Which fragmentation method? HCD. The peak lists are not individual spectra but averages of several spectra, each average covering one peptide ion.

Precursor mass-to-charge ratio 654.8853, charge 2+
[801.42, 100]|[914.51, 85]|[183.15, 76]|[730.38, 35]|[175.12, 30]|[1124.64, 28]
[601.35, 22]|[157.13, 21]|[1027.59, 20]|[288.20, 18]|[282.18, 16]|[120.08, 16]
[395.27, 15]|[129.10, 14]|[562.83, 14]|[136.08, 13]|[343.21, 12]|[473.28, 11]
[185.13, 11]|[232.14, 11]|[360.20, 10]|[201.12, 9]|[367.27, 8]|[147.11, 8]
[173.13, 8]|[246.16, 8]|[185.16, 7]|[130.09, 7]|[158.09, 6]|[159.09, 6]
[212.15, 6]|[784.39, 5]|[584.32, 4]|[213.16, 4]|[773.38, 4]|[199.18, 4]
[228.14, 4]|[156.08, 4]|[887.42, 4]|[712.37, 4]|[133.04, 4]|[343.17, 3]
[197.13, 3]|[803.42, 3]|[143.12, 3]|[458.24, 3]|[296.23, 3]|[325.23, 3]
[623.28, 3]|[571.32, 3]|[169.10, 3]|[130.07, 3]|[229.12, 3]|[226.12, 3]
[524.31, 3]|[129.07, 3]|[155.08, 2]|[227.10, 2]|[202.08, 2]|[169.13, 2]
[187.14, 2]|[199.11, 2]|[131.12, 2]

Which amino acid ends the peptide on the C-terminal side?
Arginine, written R.

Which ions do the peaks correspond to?
ion	m/z
y1	175.12
y2	232.14
y3	360.20
y4	473.28
y5	601.35
y6	730.38
y7	801.42
y8	914.51
y9	1027.59
y10	1124.64
y10++	562.83
b2	185.13
b3	282.18
b4	395.27
y1-NH3	158.09
y5-NH3	584.32
y6-H2O	712.37
y7-NH3	784.39
a2	157.13
a4	367.27
int PLIAE	524.31

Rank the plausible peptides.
{"ALPLIAEQLQGR": "99%"}

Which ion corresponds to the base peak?
The ion y7 accounts for m/z 801.42: the last 7 residues (AEQLQGR), charge 1+.

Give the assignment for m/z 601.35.
The ion y5 accounts for m/z 601.35: the last 5 residues (QLQGR), charge 1+.

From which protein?
Peptidase E (pepE, P0A7C6), residues 20 to 31.